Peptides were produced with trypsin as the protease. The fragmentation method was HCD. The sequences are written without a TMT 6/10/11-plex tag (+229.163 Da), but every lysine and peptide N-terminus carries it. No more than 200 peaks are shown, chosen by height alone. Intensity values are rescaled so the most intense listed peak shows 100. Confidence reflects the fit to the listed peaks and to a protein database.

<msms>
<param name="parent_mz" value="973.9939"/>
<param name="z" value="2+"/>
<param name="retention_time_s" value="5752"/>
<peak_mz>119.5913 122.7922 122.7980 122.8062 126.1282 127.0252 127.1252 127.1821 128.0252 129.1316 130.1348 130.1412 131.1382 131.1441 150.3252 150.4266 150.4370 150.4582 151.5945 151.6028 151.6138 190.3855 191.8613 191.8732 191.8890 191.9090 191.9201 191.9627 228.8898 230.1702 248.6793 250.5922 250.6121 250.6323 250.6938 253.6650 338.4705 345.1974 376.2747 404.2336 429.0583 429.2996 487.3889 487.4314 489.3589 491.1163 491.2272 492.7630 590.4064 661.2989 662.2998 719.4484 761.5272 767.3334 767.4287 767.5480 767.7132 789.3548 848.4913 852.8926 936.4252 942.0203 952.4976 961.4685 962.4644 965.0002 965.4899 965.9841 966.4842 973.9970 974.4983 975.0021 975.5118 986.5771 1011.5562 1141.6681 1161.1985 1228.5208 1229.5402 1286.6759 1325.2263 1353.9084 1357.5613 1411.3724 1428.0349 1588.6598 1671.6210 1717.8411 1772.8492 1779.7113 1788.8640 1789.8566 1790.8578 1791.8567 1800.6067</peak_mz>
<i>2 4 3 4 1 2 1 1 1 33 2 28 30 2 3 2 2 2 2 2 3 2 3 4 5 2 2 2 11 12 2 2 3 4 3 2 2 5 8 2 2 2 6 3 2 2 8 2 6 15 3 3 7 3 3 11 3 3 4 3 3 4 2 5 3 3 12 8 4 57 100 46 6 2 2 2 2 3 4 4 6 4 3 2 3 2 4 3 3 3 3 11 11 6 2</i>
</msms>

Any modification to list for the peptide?
No reportable modification.

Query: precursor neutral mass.
1945.973 Da, calculated as (m/z − 1.00728) × 2.

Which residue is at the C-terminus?
Lysine [K].

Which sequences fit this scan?
  DSNDQFYEETLK | 0.99

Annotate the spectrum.
376.2747 y1 | 489.3589 y2 | 590.4064 y3 | 719.4484 y4 | 848.4913 y5 | 1011.5562 y6 | 1286.6759 y8 | 345.1974 b1 | 661.2989 b4 | 789.3548 b5 | 936.4252 b6 | 1228.5208 b8 | 1357.5613 b9 | 404.2336 a2 | 230.1702 whole tag | 126.1282 reporter | 127.1252 reporter | 129.1316 reporter | 130.1348 reporter | 130.1412 reporter | 131.1382 reporter | 131.1441 reporter | 662.2998 b4 13C